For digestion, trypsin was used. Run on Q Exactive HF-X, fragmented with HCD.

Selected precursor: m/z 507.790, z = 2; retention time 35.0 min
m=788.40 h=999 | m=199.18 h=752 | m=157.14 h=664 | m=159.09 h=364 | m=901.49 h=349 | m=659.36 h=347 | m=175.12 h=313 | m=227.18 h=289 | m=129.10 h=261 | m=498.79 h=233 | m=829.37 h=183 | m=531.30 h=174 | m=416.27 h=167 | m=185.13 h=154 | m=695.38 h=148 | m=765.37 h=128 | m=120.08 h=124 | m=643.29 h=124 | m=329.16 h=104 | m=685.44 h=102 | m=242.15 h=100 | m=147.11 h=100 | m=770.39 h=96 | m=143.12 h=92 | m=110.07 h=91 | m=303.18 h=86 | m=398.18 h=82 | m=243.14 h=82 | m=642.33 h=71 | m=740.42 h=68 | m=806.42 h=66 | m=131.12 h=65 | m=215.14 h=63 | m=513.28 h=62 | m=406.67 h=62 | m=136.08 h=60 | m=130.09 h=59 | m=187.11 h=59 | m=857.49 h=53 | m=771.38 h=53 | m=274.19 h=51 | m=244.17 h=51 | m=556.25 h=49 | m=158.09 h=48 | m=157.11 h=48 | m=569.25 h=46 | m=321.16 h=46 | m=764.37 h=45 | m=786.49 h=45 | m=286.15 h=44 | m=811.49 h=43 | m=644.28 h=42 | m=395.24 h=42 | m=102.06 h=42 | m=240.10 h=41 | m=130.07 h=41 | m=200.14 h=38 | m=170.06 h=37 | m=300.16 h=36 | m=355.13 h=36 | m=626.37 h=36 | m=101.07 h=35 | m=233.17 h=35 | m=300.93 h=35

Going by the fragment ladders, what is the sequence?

The 2+ precursor ion, m/z 507.790, has neutral mass 1013.565 Da.

Reading the y ions from the C-terminus, with water plus a proton (19.018) as the start:
y1 175.12: +156.10 = R
y2 303.18: +128.06 = Q
y3 416.27: +113.09 = L/I
y4 531.30: +115.03 = D
y5 659.36: +128.06 = Q
y6 788.40: +129.04 = E
y7 901.49: +113.09 = L/I
From the last y ion to the whole peptide (MH+): 113.08 = L/I

Record: peptide ILEQDLQR, matched; mass 1013.551 Da, calculated. The steps do not tell L from I, so the letters chosen there are not shown by the ladders.

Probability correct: 99%
Ion assignments: 101.07 = immonium Q | 102.06 = immonium E | 158.09 = y1-NH3 | 175.12 = y1 | 199.18 = a2 | 215.14 = internal LE-CO | 227.18 = b2 | 242.15 = internal LQ | 243.14 = internal LE | 286.15 = y2-NH3 | 303.18 = y2 | 416.27 = y3 | 513.28 = y4-H2O | 531.30 = y4 | 642.33 = y5-NH3 | 659.36 = y5 | 770.39 = y6-H2O | 771.38 = y6-NH3 | 788.40 = y6 | 901.49 = y7
Probably mixed in: RGDAILNVR (2+), giving 274.19 = y2 | 329.16 = b3 | 626.37 = b6 | 685.44 = y6 | 740.42 = b7 | 857.49 = y8